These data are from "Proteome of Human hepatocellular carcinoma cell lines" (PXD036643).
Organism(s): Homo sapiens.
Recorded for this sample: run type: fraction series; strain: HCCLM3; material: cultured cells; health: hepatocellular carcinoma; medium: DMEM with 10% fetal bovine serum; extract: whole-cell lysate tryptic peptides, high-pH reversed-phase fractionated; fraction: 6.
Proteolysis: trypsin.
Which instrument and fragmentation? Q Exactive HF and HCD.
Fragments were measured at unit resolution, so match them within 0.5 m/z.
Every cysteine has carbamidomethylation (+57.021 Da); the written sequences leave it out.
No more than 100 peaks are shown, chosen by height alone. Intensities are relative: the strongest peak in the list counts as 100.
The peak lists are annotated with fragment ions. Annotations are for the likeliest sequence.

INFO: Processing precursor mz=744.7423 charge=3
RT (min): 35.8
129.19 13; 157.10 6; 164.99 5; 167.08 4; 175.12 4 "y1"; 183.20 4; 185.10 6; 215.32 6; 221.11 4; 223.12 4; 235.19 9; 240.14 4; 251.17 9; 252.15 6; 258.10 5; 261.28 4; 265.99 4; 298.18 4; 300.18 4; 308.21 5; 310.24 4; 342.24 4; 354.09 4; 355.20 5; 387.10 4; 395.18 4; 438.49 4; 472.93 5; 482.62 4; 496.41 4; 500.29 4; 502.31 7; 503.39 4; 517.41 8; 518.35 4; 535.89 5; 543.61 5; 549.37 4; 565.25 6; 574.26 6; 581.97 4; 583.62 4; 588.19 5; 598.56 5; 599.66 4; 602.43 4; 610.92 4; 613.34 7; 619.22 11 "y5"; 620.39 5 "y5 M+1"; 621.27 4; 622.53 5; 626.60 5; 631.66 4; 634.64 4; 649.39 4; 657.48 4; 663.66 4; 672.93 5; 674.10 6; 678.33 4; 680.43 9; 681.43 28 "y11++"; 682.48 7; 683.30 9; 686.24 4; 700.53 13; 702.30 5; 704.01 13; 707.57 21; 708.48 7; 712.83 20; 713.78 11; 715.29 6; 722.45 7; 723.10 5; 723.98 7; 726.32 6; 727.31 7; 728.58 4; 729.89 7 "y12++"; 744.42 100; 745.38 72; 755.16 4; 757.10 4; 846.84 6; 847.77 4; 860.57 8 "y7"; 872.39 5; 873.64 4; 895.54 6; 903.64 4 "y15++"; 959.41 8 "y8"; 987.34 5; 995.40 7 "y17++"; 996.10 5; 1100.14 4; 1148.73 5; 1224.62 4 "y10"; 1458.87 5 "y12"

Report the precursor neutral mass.
2231.205 Da, obtained as 3 × (m/z − 1.00728).

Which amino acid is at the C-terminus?
That is arginine (R).

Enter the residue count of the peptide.
A total of 19 residues.

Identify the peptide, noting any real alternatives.
LEPSLPHPHHQVLQPHLPR
Confidence in the match: 0.99
Alternatives: none

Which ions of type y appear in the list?
y1, y5, y7, y8, y10, y11, y12, y15 and y17.

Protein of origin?
Insulin receptor substrate 1 (IRS1, P35568), residues 825 to 843.